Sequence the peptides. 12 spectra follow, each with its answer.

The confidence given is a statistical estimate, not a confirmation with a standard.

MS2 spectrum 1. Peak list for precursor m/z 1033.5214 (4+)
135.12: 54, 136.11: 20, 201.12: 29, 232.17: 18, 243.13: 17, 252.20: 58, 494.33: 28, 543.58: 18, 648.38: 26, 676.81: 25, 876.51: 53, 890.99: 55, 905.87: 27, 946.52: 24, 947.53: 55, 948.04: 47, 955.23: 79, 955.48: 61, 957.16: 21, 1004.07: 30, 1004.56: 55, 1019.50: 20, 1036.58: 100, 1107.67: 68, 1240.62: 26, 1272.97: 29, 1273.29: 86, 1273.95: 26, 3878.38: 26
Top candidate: LSNPPVENSSYK(+6)NDDDEDVIILEENSTPK(+6)PAVDLEVK(+6)
Conf.: 0.90
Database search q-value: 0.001
Fragment annotation:
- 252.20: y2
- 494.33: y4
- 876.51: y8
- 1107.67: y10
- 648.38: y12²⁺
- 890.99: y16²⁺
- 947.53: y17²⁺
- 1004.07: y18²⁺
- 1240.62: y33³⁺
- 1272.97: y34³⁺
- 201.12: b2
- 135.12: y1-H2O
- 136.11: y1-NH3
- 232.17: PK(+6) internal
- 243.13: LE internal
- 1004.56: y18²⁺ M+1

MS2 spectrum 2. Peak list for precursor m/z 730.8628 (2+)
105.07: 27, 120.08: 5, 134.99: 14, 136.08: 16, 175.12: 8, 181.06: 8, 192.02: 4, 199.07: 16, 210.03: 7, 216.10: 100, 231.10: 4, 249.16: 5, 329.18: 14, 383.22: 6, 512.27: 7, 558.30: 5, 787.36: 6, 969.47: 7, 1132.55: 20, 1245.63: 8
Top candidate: SQIYDQTLETEK(+6)
Conf.: 0.90
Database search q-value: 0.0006
Fragment annotation:
- 383.22: y3
- 512.27: y4
- 969.47: y8
- 1132.55: y9
- 1245.63: y10
- 216.10: b2
- 329.18: b3
- 199.07: b2-NH3
- 231.10: ET internal
- 136.08: Imm-Y

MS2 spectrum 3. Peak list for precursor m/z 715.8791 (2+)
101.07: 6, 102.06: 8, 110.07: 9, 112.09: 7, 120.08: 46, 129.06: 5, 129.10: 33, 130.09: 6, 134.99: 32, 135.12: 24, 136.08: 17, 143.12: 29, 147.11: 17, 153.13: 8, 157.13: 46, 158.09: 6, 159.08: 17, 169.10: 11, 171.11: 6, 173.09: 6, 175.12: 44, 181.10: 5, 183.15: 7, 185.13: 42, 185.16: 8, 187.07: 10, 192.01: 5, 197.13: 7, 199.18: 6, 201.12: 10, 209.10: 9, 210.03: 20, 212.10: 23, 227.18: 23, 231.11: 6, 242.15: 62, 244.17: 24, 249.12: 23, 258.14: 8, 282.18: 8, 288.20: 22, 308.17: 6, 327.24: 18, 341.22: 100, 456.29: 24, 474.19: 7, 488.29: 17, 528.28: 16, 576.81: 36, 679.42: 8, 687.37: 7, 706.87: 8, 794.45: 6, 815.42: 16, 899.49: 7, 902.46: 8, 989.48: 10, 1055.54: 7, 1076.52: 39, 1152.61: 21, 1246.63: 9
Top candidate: ALGLSSSGAYEELK(+6)
Conf.: 0.99
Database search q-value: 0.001
Fragment annotation:
- 153.13: y1
- 687.37: y5
- 815.42: y7
- 902.46: y8
- 989.48: y9
- 1076.52: y10
- 1246.63: y12
- 185.13: b2
- 242.15: b3
- 135.12: y1-H2O
- 157.13: a2
- 706.87: precursor-H2O²⁺
- 258.14: GLS internal
- 102.06: Imm-E
- 136.08: Imm-Y

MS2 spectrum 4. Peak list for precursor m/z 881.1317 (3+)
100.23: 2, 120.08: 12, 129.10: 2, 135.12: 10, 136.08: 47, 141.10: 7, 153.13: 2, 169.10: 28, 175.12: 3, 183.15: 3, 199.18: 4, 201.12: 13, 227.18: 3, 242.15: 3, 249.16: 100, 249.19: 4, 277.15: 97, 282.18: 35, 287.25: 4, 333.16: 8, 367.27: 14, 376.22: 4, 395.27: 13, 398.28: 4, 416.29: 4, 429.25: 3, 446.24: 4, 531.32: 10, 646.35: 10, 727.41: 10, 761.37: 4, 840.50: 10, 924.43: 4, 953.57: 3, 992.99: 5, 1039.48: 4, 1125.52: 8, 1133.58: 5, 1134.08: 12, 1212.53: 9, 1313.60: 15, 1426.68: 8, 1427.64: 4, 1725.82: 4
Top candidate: IYVPALIFGQLLTSSNYDDDEK(+6)K(+6)
Conf.: 0.99
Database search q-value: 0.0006
Fragment annotation:
- 153.13: y1
- 287.25: y2
- 416.29: y3
- 531.32: y4
- 646.35: y5
- 761.37: y6
- 924.43: y7
- 1125.52: y9
- 1212.53: y10
- 1313.60: y11
- 1426.68: y12
- 992.99: y17²⁺
- 1133.58: y20²⁺
- 277.15: b2
- 376.22: b3
- 135.12: y1-H2O
- 398.28: y3-H2O
- 249.16: a2
- 141.10: PA-CO internal
- 169.10: PA internal
- 199.18: LI-CO internal
- 227.18: LI internal
- 242.15: QL internal
- 282.18: PAL internal
- 333.16: FGQ internal
- 395.27: PALI internal
- 446.24: IFGQ internal
- 120.08: Imm-F
- 136.08: Imm-Y
- 1134.08: y20²⁺ M+1

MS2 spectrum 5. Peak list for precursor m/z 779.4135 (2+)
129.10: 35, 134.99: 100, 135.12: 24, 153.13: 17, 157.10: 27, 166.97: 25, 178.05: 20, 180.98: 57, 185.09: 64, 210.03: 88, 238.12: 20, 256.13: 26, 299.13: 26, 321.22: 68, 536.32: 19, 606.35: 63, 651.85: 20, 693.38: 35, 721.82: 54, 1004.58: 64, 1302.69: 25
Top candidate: SPAPSNPTLSPSTPAK(+6)
Conf.: 0.90
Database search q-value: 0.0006
Fragment annotation:
- 153.13: y1
- 321.22: y3
- 606.35: y6
- 693.38: y7
- 1004.58: y10
- 1302.69: y13
- 651.85: y13²⁺
- 185.09: b2
- 256.13: b3
- 135.12: y1-H2O
- 238.12: b3-H2O
- 157.10: a2
- 299.13: PSN internal

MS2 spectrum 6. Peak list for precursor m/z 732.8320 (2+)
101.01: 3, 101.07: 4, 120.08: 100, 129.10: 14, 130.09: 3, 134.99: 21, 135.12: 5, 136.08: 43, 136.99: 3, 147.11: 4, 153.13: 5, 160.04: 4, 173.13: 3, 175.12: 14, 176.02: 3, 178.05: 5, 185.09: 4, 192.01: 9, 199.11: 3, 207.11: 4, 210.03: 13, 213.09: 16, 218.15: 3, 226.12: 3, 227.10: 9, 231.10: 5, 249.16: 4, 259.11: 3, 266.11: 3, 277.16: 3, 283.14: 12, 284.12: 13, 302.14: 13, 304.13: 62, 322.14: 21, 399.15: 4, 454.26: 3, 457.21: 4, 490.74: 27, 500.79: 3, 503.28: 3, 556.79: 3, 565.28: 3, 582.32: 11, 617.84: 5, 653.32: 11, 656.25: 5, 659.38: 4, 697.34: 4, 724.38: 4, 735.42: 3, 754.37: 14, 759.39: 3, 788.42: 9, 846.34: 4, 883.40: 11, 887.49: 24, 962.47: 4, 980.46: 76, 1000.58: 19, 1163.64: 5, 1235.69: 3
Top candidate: SSFYPEGDQETAK(+6)
Conf.: 0.99
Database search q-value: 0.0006
Fragment annotation:
- 153.13: y1
- 454.26: y4
- 582.32: y5
- 697.34: y6
- 754.37: y7
- 883.40: y8
- 980.46: y9
- 490.74: y9²⁺
- 322.14: b3
- 135.12: y1-H2O
- 304.13: b3-H2O
- 199.11: PE-CO internal
- 213.09: ET-H2O internal
- 227.10: PE internal
- 231.10: ET internal
- 266.11: PEG-H2O internal
- 284.12: PEG internal
- 302.14: ETA internal
- 399.15: PEGD internal
- 656.25: PEGDQE internal
- 101.07: Imm-Q
- 120.08: Imm-F
- 136.08: Imm-Y

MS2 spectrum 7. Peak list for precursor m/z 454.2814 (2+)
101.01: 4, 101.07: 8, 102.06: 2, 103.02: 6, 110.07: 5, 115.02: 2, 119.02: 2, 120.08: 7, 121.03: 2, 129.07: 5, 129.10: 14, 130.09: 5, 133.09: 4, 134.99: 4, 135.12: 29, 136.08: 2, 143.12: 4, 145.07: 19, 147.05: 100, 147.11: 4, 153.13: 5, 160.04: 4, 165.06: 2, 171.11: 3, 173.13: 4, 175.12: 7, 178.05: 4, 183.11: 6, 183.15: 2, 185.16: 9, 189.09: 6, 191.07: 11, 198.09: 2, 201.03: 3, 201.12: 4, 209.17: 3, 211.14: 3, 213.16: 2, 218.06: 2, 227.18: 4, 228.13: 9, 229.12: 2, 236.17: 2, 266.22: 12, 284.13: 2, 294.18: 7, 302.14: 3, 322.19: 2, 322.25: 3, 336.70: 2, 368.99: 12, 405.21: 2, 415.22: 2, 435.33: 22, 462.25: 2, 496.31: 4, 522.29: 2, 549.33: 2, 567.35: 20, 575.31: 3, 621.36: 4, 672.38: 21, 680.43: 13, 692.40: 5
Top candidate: GAVIATELK(+6)
Conf.: 0.99
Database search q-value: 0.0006
Fragment annotation:
- 153.13: y1
- 266.22: y2
- 496.31: y4
- 567.35: y5
- 680.43: y6
- 129.07: b2
- 228.13: b3
- 135.12: y1-H2O
- 549.33: y5-H2O
- 101.07: a2
- 102.06: Imm-E

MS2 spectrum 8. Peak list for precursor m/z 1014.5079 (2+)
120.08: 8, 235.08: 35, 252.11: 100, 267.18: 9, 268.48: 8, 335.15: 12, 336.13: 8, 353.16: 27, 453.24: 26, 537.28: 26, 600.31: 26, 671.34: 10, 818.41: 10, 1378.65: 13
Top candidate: NHTLALTDTGSVFAFGENK(+6)
Conf.: 0.99
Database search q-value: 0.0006
Fragment annotation:
- 267.18: y2
- 453.24: y4
- 600.31: y5
- 671.34: y6
- 818.41: y7
- 1378.65: y13
- 252.11: b2
- 353.16: b3
- 537.28: b5
- 235.08: b2-NH3
- 335.15: b3-H2O
- 336.13: b3-NH3
- 120.08: Imm-F

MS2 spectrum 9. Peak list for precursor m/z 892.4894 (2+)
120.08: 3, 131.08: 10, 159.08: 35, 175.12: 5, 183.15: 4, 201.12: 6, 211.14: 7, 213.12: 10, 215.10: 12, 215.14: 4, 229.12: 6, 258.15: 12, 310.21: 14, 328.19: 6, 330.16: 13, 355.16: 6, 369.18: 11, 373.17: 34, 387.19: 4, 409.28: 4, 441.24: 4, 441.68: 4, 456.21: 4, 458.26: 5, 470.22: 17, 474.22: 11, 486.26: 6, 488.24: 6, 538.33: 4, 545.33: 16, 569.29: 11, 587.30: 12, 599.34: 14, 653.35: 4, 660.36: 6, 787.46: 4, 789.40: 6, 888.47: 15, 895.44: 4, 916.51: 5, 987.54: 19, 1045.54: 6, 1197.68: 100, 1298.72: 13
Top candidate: SAVDLTPIVVEDK(+6)EEK(+6)
Conf.: 0.99
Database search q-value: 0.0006
Fragment annotation:
- 545.33: y4
- 660.36: y5
- 789.40: y6
- 888.47: y7
- 987.54: y8
- 1197.68: y10
- 599.34: y10²⁺
- 1298.72: y11
- 159.08: b2
- 258.15: b3
- 373.17: b4
- 486.26: b5
- 587.30: b6
- 355.16: b4-H2O
- 569.29: b6-H2O
- 131.08: a2
- 183.15: PI-CO internal
- 201.12: DL-CO internal
- 211.14: PI internal
- 215.10: VD internal
- 215.14: LT internal
- 229.12: DL internal
- 310.21: PIV internal
- 328.19: VDL internal
- 330.16: DLT internal
- 409.28: PIVV internal
- 653.35: PIVVED internal

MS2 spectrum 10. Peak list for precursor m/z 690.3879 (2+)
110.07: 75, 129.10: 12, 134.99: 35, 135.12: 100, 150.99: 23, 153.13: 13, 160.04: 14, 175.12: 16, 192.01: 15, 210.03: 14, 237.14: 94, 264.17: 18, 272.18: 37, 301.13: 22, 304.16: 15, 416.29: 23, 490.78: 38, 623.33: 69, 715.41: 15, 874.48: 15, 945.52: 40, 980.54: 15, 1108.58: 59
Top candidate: K(+6)HYASEEIK(+6)EK(+6)
Conf.: 0.99
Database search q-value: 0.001
Fragment annotation:
- 153.13: y1
- 416.29: y3
- 874.48: y7
- 945.52: y8
- 1108.58: y9
- 623.33: y10²⁺
- 272.18: b2
- 135.12: y1-H2O
- 264.17: y2-H2O
- 301.13: HY internal
- 110.07: Imm-H

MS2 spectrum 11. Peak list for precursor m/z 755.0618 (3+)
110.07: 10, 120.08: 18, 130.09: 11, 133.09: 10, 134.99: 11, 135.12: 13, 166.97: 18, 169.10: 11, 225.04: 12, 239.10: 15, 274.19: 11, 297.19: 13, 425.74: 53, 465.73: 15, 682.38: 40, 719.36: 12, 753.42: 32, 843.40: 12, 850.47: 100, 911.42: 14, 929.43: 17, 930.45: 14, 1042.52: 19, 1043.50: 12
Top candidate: LDLSHEFSLVASNPAANSLGSK(+6)
Conf.: 0.90
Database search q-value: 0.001
Fragment annotation:
- 297.19: y3
- 682.38: y7
- 753.42: y8
- 850.47: y9
- 425.74: y9²⁺
- 929.43: b8
- 1042.52: b9
- 135.12: y1-H2O
- 911.42: b8-H2O
- 169.10: PA internal
- 110.07: Imm-H
- 120.08: Imm-F

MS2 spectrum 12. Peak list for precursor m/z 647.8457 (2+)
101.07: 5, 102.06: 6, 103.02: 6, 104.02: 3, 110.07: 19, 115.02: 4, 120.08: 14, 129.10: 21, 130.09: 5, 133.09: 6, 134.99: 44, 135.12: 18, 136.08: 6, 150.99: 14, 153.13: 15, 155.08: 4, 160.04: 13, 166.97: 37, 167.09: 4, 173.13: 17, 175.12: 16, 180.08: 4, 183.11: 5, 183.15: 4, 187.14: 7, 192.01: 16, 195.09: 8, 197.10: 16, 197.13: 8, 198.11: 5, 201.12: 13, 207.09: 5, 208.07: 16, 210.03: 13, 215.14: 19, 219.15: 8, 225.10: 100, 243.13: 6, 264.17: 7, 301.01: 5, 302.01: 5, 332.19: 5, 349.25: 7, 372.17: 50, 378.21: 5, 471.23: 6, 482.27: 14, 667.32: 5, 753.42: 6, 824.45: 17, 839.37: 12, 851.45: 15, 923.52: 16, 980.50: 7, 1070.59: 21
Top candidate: SHFVAASLSNQK(+6)
Conf.: 0.99
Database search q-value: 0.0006
Fragment annotation:
- 153.13: y1
- 482.27: y4
- 753.42: y7
- 824.45: y8
- 923.52: y9
- 1070.59: y10
- 225.10: b2
- 372.17: b3
- 471.23: b4
- 135.12: y1-H2O
- 264.17: y2-NH3
- 378.21: y3-NH3
- 207.09: b2-H2O
- 197.10: a2
- 173.13: SL-CO internal
- 183.11: SL-H2O internal
- 201.12: SL internal
- 101.07: Imm-Q
- 110.07: Imm-H
- 120.08: Imm-F

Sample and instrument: Derived from Mus musculus. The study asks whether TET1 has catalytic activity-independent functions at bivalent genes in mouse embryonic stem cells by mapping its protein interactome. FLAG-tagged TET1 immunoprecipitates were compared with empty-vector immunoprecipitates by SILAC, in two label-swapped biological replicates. Recorded for this sample: material: embryonic stem cells; silac mix: Tet1 FLAG IP (light) vs empty vector IP (heavy). Proteins were digested with trypsin. Tandem mass spectra were obtained on LTQ Orbitrap Velos by means of HCD fragmentation.